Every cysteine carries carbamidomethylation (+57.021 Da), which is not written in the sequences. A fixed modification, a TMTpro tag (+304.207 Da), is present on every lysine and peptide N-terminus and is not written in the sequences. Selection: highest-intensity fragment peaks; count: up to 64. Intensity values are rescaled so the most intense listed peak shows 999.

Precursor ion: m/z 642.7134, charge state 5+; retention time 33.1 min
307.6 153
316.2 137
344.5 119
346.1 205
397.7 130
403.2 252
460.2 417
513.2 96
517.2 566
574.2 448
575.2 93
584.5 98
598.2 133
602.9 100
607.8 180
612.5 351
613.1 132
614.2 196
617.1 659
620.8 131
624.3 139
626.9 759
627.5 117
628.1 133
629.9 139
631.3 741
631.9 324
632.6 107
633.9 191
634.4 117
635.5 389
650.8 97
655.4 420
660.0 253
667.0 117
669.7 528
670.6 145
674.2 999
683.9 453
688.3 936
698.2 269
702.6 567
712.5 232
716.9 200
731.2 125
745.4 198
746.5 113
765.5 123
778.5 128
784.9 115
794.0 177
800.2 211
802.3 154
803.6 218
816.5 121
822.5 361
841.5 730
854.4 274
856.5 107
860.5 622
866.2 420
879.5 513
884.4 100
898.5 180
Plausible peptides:
1. AHTPTPGIYMGRPTHSGGGGGGGGGGGGGGGGGGR (prob. 99%)
Formula: C125[13C]7H206N46[15N]2O44S; Calculated monoisotopic mass: 3208.5254 Da; Error: +1.6 ppm; Share of listed intensity explained: 38%; Backbone bonds with an ion: 12 of 34; Taxon: Mus musculus; Precursor neutral mass: 3208.531 Da
Peak labels:
688.3,y10
631.3,y9
841.5,b25³⁺ or y13-H2O
517.2,y7
879.5,b27³⁺
574.2,y8
866.2,y32³⁺
460.2,y6
822.5,b24³⁺
403.2,y5
346.1,y4
745.4,y11
614.2,y9-NH3 or b3
794.0,b12²⁺
802.3,y12
316.2,y9²⁺
746.5,y11 isotope
513.2,b2
575.2,y8 isotope

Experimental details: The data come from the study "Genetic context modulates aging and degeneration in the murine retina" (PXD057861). The material is from Mus musculus. For digestion, trypsin was used. Data were collected with CID fragmentation on Orbitrap Eclipse. MS2 resolution: low (0.5 m/z tolerance).